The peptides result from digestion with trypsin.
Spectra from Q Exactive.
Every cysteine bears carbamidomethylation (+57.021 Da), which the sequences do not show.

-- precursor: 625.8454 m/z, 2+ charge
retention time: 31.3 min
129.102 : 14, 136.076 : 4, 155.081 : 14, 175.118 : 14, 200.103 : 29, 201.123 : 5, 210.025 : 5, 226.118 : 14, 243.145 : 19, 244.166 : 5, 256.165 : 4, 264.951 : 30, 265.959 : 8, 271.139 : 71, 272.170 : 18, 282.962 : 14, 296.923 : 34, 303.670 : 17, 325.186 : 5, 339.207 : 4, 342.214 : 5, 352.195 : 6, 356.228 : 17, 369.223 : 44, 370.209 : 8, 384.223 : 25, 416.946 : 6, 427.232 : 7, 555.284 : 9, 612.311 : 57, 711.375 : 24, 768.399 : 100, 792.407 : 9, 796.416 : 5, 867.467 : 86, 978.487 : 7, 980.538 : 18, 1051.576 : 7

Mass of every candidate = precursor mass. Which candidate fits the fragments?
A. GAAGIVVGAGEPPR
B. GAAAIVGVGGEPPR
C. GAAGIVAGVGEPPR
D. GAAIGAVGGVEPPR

B (GAAAIVGVGGEPPR). Counting the matched b and y ions gives 7 for A, 13 for B, 8 for C and 7 for D.

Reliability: secure, 99%
Interpreted peaks: y1+ 175.118 | b3+ 200.103 | a4+ 243.145 | AAI internal 256.165 | b4+ 271.139 | y2+ 272.170 | y3-NH3+ 352.195 | a5+ 356.228 | y3+ 369.223 | b5+ 384.223 | y5+ 555.284 | y6+ 612.311 | y7+ 711.375 | y8+ 768.399 | y9+ 867.467 | y10+ 980.538 | y11+ 1051.576